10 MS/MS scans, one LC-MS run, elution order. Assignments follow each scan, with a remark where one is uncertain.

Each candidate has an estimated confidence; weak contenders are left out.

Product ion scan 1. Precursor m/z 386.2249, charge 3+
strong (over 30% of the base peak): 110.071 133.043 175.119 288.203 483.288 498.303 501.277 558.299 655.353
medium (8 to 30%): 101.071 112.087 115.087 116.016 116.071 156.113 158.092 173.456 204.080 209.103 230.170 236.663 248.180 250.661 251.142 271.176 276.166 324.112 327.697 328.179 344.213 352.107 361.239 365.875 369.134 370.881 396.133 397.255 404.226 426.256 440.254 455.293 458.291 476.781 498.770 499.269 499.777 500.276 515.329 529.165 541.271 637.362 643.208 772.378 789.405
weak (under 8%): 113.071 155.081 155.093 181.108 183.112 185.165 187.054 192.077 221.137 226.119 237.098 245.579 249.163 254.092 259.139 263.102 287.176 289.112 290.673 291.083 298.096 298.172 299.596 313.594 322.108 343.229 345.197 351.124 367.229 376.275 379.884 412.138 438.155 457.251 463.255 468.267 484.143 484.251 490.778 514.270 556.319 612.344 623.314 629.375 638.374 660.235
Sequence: no peptide assigned

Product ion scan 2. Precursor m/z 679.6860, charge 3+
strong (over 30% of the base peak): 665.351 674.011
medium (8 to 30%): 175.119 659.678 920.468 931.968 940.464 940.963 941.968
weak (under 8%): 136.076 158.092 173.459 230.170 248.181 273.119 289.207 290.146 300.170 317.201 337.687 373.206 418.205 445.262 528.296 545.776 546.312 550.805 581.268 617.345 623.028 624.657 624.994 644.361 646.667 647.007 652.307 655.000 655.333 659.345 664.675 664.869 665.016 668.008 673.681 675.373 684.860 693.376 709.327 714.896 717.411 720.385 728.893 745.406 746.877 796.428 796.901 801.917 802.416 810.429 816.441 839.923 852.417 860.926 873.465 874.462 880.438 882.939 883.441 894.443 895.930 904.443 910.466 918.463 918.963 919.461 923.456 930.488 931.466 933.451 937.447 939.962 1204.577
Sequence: unknown

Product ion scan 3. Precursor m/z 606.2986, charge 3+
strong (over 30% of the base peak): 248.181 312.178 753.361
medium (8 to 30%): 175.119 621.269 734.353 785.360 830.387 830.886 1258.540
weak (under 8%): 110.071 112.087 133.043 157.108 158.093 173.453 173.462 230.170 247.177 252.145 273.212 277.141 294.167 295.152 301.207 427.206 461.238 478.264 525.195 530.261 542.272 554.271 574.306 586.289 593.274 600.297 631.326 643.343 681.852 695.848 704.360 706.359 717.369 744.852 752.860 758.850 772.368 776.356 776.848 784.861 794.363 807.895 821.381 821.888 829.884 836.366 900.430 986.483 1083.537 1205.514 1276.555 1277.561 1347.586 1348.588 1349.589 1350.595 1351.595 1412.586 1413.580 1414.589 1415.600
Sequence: not identified

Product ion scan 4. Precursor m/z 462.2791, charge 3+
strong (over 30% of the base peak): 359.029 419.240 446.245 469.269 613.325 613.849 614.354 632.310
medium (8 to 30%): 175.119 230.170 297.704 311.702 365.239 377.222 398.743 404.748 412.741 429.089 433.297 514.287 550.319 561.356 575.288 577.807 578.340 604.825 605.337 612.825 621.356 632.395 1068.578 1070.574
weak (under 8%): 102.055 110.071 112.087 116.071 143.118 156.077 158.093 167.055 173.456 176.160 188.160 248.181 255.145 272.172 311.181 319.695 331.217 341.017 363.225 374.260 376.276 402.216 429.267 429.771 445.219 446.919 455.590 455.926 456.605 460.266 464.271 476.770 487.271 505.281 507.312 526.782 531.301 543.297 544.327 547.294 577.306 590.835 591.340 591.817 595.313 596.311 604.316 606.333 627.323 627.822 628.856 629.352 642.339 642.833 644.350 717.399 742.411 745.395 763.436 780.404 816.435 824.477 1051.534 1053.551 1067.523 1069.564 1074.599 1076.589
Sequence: unidentified

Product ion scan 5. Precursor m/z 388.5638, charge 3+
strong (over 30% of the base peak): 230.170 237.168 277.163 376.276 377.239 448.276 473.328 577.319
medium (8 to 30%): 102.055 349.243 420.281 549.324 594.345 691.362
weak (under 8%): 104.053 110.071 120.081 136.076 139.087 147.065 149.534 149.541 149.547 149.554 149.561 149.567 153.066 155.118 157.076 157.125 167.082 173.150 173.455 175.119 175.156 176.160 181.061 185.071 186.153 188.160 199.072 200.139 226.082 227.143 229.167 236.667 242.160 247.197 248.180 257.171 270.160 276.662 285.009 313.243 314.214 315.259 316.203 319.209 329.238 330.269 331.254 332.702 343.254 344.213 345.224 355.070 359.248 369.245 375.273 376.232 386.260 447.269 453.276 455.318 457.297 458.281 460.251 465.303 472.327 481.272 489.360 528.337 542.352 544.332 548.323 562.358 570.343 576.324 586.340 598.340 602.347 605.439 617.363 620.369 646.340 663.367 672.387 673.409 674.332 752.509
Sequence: unassigned

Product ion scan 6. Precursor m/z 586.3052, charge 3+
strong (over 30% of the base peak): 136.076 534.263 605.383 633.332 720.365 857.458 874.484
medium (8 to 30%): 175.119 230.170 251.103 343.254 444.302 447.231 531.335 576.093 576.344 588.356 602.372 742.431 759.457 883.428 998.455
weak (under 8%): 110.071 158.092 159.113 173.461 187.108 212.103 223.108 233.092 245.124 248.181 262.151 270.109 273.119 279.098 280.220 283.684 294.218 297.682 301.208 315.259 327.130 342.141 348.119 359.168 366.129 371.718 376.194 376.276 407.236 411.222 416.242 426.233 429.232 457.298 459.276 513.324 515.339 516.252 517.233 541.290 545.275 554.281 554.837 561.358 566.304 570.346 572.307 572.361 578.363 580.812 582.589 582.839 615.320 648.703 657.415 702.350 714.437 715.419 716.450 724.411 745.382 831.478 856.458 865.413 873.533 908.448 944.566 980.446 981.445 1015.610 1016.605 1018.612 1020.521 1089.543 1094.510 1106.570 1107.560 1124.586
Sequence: not identified

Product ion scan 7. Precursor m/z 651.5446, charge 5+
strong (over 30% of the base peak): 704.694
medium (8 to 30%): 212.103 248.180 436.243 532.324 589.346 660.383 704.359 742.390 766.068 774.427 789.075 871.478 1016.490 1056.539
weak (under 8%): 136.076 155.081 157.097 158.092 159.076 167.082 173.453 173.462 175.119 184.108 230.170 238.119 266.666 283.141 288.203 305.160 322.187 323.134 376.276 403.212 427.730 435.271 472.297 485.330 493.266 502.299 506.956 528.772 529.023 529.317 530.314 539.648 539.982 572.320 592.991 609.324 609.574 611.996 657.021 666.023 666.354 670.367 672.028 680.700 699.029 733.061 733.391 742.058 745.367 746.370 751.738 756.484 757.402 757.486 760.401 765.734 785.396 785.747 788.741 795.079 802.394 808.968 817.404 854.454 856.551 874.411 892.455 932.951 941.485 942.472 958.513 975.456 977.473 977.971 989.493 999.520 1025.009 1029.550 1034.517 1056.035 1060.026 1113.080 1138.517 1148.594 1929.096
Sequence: no reliable match

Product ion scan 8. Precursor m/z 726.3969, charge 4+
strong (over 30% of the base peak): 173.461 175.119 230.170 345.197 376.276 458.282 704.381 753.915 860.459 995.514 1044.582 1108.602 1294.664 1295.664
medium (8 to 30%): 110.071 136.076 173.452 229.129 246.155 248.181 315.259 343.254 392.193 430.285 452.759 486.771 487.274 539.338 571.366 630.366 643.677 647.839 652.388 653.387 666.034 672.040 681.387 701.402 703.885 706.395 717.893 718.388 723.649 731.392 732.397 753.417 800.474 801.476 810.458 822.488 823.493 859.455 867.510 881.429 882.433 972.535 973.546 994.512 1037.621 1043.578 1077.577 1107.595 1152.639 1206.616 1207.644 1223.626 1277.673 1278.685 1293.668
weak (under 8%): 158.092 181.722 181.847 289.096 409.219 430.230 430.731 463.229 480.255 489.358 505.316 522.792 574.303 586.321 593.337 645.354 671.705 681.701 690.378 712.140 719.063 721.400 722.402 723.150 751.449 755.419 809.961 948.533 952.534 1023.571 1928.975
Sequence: none found
Part of the spectrum fits: [TMT6plex]-DIIC[Carbamidomethyl]QIAYAR, 2+, precursor 726.40. Ions: 175.119 (y1+), 246.155 (y2+), 409.219 (y3+), 458.282 (b2+), 480.255 (y4+), 571.366 (b3+), 593.337 (y5+), 721.400 (y6+), 731.392 (b4+), 859.455 (b5+), 881.429 (y7+), 972.535 (b6+), 994.512 (y8+), 1043.578 (b7+), 1107.595 (y9+), 1277.673 (b9+)

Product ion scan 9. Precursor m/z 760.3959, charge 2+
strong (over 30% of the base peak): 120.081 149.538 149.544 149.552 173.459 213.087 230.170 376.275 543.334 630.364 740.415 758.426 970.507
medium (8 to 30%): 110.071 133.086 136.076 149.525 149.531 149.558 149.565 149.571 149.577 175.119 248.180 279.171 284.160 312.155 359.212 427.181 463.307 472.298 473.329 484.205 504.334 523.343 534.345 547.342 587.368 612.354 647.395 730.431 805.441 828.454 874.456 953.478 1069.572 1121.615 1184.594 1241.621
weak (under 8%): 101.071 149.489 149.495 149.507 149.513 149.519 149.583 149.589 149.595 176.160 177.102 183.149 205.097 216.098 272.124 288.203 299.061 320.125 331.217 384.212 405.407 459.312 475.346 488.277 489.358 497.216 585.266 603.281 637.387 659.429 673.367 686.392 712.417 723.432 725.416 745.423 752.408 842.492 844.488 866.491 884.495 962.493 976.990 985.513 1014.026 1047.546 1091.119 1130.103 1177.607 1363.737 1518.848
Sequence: none found

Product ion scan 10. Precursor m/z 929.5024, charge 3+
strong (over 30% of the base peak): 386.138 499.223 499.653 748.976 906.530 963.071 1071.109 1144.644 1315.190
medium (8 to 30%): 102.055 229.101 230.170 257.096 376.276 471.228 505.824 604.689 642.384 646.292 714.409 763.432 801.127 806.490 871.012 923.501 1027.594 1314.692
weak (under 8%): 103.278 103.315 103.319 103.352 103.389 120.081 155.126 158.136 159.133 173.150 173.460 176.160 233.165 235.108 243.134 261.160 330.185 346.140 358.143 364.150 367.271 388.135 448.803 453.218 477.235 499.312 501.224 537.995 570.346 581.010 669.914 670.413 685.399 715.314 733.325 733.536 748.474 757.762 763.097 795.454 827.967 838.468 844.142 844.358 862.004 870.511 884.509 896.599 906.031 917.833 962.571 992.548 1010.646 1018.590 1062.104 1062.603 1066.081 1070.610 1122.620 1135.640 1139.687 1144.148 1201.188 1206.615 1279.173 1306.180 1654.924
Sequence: unassigned

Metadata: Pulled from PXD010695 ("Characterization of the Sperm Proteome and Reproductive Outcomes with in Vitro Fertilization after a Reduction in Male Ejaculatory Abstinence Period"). Organism(s): Homo sapiens. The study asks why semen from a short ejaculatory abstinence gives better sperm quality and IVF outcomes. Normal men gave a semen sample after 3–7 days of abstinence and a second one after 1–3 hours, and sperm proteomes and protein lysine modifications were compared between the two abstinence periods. The protein sample was treated with trypsin for digestion. Fragmentation: HCD; instrument: Orbitrap Fusion.